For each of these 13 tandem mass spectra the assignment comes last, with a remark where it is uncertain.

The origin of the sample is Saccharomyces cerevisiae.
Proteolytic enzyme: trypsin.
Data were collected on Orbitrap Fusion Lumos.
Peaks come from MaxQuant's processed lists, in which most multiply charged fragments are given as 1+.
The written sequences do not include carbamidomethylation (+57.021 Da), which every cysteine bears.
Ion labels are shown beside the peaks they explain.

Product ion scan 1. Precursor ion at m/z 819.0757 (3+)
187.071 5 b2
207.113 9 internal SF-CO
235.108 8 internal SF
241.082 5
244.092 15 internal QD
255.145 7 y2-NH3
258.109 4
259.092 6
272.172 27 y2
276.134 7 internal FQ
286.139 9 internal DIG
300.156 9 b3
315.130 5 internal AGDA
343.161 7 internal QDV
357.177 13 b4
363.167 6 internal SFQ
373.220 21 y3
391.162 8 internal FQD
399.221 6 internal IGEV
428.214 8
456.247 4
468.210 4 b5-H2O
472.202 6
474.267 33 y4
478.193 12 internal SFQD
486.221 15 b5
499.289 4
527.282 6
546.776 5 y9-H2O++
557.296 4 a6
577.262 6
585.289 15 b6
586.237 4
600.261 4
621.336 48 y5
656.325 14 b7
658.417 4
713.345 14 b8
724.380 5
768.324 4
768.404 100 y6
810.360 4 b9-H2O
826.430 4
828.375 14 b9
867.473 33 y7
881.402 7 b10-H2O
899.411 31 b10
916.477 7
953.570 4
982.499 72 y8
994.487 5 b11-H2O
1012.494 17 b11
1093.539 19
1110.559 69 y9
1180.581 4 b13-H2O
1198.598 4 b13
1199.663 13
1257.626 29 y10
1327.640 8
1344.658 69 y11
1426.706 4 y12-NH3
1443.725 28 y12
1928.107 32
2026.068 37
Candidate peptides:
  ADIGEVAGDAIVSFQDVFFTTPR (confidence 99%)
Formula: C111H167N27O36
Theoretical neutral mass: 2454.2067 Da
Precursor error: -0.6 ppm
Order taken from the database: A1-D2, P22-R23

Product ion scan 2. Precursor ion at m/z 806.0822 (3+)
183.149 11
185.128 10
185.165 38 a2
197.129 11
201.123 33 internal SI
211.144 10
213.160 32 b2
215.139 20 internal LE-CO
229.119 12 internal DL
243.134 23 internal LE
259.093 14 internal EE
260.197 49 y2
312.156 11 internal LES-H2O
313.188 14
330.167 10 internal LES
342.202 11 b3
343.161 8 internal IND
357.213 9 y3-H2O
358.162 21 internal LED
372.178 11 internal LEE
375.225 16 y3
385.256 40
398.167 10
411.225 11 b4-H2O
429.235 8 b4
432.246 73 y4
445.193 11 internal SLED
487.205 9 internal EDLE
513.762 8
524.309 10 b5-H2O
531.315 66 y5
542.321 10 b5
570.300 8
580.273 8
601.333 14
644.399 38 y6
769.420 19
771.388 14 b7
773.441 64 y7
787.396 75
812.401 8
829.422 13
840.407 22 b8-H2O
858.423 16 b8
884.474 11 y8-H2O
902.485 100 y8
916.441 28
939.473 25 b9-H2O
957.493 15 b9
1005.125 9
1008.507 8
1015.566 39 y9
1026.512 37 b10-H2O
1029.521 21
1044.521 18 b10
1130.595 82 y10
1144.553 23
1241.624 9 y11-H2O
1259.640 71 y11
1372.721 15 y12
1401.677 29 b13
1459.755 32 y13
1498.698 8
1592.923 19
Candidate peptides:
  VLESINDSVSLEDLEEIVGDIK (confidence 99%)
Formula: C104H174N24O41
Theoretical neutral mass: 2415.2268 Da
Precursor error: -0.9 ppm
Order taken from the database: V1-L2, N6-D7, I21-K22

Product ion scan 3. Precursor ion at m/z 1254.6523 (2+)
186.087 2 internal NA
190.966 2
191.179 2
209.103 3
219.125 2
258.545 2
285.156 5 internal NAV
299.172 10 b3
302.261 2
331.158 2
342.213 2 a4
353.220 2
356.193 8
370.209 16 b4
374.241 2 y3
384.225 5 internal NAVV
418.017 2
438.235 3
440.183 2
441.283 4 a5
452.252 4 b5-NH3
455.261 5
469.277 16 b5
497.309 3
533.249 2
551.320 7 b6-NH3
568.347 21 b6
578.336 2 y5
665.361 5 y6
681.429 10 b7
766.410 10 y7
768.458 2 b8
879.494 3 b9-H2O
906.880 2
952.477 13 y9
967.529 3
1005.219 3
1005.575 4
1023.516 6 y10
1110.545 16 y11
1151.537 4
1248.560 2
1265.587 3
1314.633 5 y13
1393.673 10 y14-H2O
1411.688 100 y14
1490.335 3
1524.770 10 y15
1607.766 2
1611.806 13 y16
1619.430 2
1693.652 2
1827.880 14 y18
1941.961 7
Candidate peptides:
  AINAVVISESLPGFSAGETSGFLNK (confidence 99%)
Formula: C112H178N28O37
Theoretical neutral mass: 2507.2908 Da
Precursor error: -0.3 ppm
Order taken from the database: A1-N3, G13-F14, G17-E18, G21-F22, L23-K25

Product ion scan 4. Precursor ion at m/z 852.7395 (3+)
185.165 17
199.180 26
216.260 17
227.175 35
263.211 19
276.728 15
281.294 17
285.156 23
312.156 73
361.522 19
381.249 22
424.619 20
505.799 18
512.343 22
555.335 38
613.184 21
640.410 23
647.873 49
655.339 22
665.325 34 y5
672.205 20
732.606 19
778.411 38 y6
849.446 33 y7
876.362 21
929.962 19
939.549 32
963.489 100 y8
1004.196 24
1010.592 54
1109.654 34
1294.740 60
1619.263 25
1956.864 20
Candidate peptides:
  ALTDDLM[+15.9949]NSNGQGFLNAIEDFVR (confidence 60%)

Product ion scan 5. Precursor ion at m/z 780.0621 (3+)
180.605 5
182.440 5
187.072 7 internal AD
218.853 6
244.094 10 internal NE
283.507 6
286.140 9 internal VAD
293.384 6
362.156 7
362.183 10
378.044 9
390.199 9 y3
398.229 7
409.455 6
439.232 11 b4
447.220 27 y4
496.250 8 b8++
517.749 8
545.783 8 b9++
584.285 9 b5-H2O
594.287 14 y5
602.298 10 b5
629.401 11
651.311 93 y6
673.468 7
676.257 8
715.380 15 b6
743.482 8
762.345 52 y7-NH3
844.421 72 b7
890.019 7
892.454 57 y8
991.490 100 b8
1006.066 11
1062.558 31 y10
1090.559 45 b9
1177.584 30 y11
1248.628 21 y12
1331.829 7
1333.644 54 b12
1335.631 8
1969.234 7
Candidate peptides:
  SIHTYIEFVADGLLQGFGNEK (confidence 99%)
Formula: C107H160N26O33
Theoretical neutral mass: 2337.1641 Da
Precursor error: +0.2 ppm
Order taken from the database: S1-T4, L14-Q15, N19-K21

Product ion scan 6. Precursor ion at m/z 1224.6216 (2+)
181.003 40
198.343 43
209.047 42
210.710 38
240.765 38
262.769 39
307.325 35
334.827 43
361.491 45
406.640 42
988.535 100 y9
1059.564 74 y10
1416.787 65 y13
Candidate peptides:
  IDM[+15.9949]GDGTNLVMILAGELLNVSEK (confidence 50%)
  IDMGDGTNLVM[+15.9949]ILAGELLNVSEK (confidence 10%)
The peaks do not settle the modification site.

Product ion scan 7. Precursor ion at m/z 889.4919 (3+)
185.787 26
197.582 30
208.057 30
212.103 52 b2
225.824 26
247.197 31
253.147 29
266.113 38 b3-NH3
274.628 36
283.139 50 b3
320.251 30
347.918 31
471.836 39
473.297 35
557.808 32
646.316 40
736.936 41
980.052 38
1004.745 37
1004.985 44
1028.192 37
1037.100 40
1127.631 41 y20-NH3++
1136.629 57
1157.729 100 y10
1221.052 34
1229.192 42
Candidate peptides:
  NPAIEALDSDQELIKDLLVSLTLR (confidence 60%)

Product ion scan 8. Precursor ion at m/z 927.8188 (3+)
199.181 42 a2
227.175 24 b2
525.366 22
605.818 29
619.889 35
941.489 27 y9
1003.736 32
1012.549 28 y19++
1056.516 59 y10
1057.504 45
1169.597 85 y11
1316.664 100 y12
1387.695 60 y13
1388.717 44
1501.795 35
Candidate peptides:
  ILSDNTNPLELALAFLDDTSVGLGHR (confidence 90%)
Formula: C122H197N33O41
Theoretical neutral mass: 2780.4345 Da
Precursor error: +0.0 ppm
Order taken from the database: S3-N7, P8-L13, D18-R26

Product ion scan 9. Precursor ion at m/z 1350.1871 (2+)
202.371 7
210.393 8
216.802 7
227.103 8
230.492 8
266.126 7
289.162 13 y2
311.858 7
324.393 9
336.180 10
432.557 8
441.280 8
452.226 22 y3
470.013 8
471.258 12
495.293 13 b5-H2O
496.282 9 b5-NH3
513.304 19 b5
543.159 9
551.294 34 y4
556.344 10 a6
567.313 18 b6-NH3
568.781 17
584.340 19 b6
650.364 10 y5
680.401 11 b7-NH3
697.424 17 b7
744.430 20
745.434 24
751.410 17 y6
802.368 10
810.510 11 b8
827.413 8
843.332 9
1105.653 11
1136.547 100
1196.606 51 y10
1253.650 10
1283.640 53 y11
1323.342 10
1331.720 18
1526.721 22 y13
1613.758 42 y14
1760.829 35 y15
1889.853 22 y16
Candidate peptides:
  ALTNLAILEFSNESPYNATVVYNR (confidence 99%)
Formula: C121H187N31O39
Theoretical neutral mass: 2698.3602 Da
Precursor error: -0.2 ppm
Order taken from the database: A1-L5, N12-E13, P15-A18, N23-R24

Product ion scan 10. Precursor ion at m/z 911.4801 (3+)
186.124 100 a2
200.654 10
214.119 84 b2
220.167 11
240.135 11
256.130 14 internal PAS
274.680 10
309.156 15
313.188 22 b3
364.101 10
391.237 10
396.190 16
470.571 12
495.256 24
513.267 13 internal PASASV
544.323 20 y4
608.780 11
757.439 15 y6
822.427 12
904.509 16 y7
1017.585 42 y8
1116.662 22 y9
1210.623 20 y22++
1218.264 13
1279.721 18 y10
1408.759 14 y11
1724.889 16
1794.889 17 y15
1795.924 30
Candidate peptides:
  NVVPASASVIAEDAEYVLFNVHLFK (confidence 90%)
Formula: C127H194N30O37
Theoretical neutral mass: 2731.4221 Da
Precursor error: -1.3 ppm
Order taken from the database: N1-V2, P4-I10, A11-A14, N20-V21, H22-K25

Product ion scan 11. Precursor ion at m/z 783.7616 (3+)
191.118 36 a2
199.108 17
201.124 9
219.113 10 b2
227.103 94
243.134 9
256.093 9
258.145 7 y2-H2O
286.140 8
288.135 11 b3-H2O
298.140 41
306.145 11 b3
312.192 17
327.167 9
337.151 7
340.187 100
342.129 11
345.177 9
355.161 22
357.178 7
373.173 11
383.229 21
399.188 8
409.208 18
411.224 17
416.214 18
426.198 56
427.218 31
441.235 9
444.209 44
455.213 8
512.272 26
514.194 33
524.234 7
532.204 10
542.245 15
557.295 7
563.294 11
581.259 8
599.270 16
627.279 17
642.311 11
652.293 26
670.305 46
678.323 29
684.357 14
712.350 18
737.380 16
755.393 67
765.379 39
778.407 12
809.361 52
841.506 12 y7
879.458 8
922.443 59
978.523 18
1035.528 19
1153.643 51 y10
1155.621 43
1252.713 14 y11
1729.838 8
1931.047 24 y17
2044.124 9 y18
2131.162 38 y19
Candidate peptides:
  AFSILEDALHVPTNPEILLEK (confidence 90%)
Formula: C108H173N25O33
Theoretical neutral mass: 2348.2628 Da
Precursor error: +0.1 ppm
Order taken from the database: A1-F2, L5-H10, P12-N14, P15-K21

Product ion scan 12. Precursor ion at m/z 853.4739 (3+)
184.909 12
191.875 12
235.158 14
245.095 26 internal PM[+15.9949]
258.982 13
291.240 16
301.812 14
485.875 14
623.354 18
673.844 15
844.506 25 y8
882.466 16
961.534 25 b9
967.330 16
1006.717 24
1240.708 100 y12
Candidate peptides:
  KGDTVAIYLPM[+15.9949]IPEAVIAMLAVAR (confidence 60%)

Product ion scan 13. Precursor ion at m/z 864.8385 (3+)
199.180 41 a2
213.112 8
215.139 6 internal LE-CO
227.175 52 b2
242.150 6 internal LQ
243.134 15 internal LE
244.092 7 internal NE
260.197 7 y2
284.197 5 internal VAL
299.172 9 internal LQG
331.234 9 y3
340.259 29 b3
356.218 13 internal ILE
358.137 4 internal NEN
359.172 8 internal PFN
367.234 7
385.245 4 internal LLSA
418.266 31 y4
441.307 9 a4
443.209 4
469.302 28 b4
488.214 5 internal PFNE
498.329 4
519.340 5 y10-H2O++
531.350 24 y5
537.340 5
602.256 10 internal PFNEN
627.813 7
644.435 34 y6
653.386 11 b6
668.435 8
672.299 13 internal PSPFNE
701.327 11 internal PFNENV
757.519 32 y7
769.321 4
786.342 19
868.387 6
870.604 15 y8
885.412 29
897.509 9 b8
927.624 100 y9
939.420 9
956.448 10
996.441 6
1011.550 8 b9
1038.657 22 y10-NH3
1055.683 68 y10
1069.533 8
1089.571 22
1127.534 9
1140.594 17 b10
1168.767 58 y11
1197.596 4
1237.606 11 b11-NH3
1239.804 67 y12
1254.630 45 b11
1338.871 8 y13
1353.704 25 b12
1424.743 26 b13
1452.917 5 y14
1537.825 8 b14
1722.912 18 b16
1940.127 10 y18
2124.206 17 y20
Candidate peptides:
  IILEPSPFNENVALQGLLLLSAIK (confidence 99%)
Formula: C121H202N28O34
Theoretical neutral mass: 2591.4938 Da
Precursor error: -0.1 ppm
Order taken from the database: P5-S6, P7-F8, I23-K24